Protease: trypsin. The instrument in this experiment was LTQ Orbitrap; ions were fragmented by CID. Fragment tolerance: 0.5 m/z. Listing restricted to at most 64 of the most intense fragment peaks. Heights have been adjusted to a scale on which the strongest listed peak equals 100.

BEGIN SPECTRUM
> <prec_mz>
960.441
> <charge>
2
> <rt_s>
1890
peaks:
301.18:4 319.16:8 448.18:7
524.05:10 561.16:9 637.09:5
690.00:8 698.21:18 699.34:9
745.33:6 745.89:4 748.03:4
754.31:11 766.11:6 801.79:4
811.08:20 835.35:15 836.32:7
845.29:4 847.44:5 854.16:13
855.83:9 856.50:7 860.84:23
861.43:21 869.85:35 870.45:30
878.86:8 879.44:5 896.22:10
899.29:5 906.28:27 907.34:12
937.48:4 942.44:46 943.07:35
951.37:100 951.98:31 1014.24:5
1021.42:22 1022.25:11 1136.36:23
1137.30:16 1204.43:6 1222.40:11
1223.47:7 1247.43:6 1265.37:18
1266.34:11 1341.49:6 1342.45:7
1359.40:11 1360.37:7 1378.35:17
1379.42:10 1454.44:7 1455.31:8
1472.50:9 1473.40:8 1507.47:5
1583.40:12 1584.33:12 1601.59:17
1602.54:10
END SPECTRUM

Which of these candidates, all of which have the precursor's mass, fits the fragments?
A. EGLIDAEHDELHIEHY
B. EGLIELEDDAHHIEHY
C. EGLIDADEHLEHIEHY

B, EGLIELEDDAHHIEHY.

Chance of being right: 99%
Assignments: 319.16 is y2, 448.18 is y3, 561.16 is y4, 698.21 is y5, 835.35 is y6, 906.28 is y7, 1021.42 is y8, 1136.36 is y9, 1265.37 is y10, 1378.35 is y11, 1507.47 is y12, 754.31 is y12^2, 811.08 is y13^2, 899.29 is b8, 1014.24 is b9, 1222.40 is b11, 1359.40 is b12, 1472.50 is b13, 1601.59 is b14, 869.85 is b15^2, 1247.43 is y10-18, 745.33 is y12-18^2, 524.05 is b5-18, 637.09 is b6-18, 1204.43 is b11-18, 1341.49 is b12-18, 1342.45 is b12-17, 1454.44 is b13-18, 951.37 is precursor-18^2, 699.34 is y5+i, 836.32 is y6+i, 907.34 is y7+i, 1022.25 is y8+i, 1137.30 is y9+i, 1223.47 is b11+i, 1266.34 is y10+i, 1379.42 is y11+i, 1455.31 is b13-18+i, 1473.40 is b13+i